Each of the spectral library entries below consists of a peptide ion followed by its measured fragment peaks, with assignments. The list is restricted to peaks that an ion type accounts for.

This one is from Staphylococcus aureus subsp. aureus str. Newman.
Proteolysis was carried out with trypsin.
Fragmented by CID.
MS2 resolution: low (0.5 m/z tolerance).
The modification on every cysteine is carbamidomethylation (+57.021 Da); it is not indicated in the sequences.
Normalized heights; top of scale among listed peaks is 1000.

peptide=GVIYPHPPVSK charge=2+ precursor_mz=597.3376
270.12 / 206 b3
332.63 / 145 y6^2
333.29 / 35 y3
381.33 / 214 y7^2
405.26 / 90 a4
433.24 / 59 b4
462.86 / 347 y8^2
509.38 / 99 y5-18
519.43 / 429 y9^2
527.34 / 389 y5
528.30 / 120 y5 iso1
530.32 / 61 b5
588.54 / 234 precursor-18^2
664.54 / 90 y6
667.30 / 293 b6
668.37 / 67 b6 iso1
761.43 / 1000 y7
762.51 / 324 y7 iso1
924.48 / 264 y8
925.60 / 98 y8 iso1
960.63 / 65 b9
1037.61 / 73 y9
1038.57 / 38 y9 iso1
Confidence: near certain